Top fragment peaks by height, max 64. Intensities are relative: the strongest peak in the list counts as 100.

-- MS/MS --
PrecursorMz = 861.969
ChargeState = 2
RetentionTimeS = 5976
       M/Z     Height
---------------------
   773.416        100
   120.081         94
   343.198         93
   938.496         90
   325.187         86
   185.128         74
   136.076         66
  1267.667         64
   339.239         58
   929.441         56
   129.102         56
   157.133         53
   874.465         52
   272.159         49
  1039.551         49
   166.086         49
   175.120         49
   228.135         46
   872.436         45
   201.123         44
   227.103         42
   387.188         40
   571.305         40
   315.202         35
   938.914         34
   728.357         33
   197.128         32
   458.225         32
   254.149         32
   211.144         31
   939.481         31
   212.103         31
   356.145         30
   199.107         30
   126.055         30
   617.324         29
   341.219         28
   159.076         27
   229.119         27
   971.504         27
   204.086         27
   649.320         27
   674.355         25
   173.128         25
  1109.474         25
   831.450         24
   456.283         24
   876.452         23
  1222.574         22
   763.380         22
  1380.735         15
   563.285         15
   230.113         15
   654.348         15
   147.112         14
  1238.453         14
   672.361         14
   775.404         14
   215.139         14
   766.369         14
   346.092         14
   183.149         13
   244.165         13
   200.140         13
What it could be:
#1 IASAIDITPLKYDGVF, probability 99%
Molecular formula: C81H127N17O24; Calculated monoisotopic mass: 1721.9240 Da; Matched intensity: 48%; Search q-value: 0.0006; From protein: Ribosomal protein L21 (GL50803_0015520, A8B2Q4); Measured neutral mass: 1721.923 Da; Peptide ends: one end was not made by the enzyme
Peak identities: 120.081 [immonium F]; 343.198 [b4]; 938.496 [y8]; 325.187 [b4-H2O]; 185.128 [b2]; 136.076 [immonium Y]; 1267.667 [y11]; 339.239 [internal PLK]; 157.133 [a2]; 272.159 [b3]; 1039.551 [y9]; 166.086 [y1]; 387.188 [internal SAID]; 571.305 [b6]; 315.202 [a4]; 728.357 [y6]; 254.149 [b3-H2O]; 212.103 [internal ASA-H2O]; 617.324 [internal PLKYD]; 456.283 [b5]; 1380.735 [y12]; 230.113 [internal ASA]; 244.165 [a3]

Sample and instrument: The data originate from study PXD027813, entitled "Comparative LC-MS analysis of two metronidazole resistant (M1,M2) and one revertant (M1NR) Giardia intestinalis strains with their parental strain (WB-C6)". Biological source: Giardia lamblia ATCC 50803. Conditions of this sample: material: trophozoite cells; medium: TYI-S-33; strain: WB-C6; genotype: parental, metronidazole sensitive. The digestion used trypsin. Peptides were fragmented with HCD and the spectra were recorded on Q Exactive Plus.